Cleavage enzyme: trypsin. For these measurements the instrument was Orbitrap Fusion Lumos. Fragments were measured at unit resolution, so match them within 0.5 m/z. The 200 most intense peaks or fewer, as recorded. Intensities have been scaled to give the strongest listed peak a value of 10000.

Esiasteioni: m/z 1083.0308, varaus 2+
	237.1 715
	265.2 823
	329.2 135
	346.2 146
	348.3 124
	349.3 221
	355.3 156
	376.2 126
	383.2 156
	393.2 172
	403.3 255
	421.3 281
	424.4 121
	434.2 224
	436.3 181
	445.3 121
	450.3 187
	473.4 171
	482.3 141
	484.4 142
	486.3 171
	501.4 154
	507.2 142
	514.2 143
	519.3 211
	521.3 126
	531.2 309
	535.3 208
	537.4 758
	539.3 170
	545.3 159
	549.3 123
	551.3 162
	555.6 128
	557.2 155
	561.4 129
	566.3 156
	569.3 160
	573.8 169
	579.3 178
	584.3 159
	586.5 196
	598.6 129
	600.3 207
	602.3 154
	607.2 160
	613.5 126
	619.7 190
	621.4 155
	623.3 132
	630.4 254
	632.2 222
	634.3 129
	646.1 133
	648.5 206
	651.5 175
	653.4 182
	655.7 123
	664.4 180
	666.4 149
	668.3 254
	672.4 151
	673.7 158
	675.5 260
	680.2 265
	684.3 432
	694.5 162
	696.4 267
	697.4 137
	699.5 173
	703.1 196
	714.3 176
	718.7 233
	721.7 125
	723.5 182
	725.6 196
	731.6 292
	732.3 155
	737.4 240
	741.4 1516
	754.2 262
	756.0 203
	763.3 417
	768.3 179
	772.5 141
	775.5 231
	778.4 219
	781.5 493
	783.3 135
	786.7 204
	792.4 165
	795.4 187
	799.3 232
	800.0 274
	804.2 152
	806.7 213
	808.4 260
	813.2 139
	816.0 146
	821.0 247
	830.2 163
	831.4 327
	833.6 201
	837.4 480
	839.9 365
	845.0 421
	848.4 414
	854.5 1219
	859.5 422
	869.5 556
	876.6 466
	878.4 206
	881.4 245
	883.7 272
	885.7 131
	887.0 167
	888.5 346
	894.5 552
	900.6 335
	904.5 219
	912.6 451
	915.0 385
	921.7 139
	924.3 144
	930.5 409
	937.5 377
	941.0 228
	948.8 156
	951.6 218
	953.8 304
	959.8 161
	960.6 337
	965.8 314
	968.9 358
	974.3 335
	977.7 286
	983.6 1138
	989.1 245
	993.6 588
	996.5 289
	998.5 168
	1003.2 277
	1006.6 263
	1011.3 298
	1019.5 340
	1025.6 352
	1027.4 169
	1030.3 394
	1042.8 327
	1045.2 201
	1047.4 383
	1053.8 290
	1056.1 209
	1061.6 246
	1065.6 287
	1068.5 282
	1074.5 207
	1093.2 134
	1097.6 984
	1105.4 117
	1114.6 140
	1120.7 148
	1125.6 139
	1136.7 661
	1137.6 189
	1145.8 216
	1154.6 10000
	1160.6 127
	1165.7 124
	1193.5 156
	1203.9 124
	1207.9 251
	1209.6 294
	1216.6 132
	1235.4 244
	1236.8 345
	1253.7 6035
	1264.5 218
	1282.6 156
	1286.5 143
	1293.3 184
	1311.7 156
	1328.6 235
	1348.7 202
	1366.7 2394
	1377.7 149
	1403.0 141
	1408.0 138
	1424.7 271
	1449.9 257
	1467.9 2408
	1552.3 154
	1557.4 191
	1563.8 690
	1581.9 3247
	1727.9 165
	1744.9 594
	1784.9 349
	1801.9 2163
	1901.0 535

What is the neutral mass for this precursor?
Evaluating 2 × (m/z − 1.00728) gives 2164.047 Da.

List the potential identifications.
TYVGYNTLVGNELGFSTSSR
Confidence: very strong, 99%

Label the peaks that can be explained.
a2+	237.1
b2+	265.2
y3+	349.3
b4-H2O+	403.3
b4+	421.3
y5+	537.4
y6+	684.3
y7+	741.4
b7-H2O+	781.5
y8+	854.5
b8-H2O+	894.5
b8+	912.6
y9+	983.6
b9-H2O+	993.6
y10+	1097.6
y11-H2O+	1136.7
y11+	1154.6
y12+	1253.7
y13-H2O+	1348.7
y13+	1366.7
b13+	1424.7
y14-H2O+	1449.9
y14+	1467.9
y15-H2O+	1563.8
y15+	1581.9
y16+	1744.9
y17-NH3+	1784.9
y17+	1801.9
y18+	1901.0

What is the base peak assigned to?
m/z 1154.6, ion y11+, the last 11 residues (GNELGFSTSSR), charge 1+.

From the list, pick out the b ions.
b2, b4, b8 and b13.

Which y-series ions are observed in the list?
y3, y5, y6, y7, y8, y9, y10, y11, y12, y13, y14, y15, y16, y17 and y18.

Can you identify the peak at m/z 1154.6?
The identity of the m/z 1154.6 peak is y11+: the last 11 residues (GNELGFSTSSR), charge 1+.